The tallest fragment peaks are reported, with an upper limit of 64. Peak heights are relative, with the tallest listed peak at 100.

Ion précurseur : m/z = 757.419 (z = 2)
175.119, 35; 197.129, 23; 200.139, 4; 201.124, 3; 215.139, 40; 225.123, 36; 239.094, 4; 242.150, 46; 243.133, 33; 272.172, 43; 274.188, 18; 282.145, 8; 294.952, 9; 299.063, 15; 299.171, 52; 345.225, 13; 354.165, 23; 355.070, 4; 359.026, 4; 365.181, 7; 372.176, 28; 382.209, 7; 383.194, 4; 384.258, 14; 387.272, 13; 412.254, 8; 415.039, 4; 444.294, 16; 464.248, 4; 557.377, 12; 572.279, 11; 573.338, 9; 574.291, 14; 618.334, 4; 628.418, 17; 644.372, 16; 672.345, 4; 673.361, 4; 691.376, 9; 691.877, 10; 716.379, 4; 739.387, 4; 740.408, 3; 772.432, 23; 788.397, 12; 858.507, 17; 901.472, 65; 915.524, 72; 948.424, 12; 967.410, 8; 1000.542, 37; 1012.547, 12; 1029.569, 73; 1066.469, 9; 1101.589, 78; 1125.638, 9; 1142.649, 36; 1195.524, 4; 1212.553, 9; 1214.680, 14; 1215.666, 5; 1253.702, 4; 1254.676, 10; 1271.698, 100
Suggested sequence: IQGLTVEQAEAVVR with an M+1 precursor (prob. 90%)
Chemical formula: C65H113N19O22
Calculated mass: 1511.8308 Da
Intensity explained: 54%
Bond coverage: 11 of 13
From protein: Cytoplasmic dynein 1 heavy chain 1 (DYNC1H1, Q14204)
Taxon: Homo sapiens
Residues whose order the peaks leave open: I1-Q2, A11-V12
Fragment matches: 1271.698 [y12+], 1101.589 [y10+], 901.472 [y8+], 299.171 [b3+], 242.150 [b2+], 215.139 [LT internal], 1000.542 [y9+], 225.123 [b2-NH3+], 175.119 [y1+], 772.432 [y7+], 197.129 [LT-H2O internal], 274.188 [y2+], 644.372 [y6+], 444.294 [y4+], 1214.680 [y11+], 384.258 [a4+], 691.877 [y13-H2O++ iso1], 1254.676 [y12-NH3+], 691.376 [y13-H2O++], 573.338 [y5+], 412.254 [b4+], 282.145 [b3-NH3+], 201.124 [TV internal]

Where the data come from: Derived from Homo sapiens. The sample: run type: fraction series; strain: Jurkat; material: cell lysate; extract: ubiquitinated peptides (COFRADIC enrichment); method: Q Exactive. The protease used was trypsin. Ions fragmented via HCD.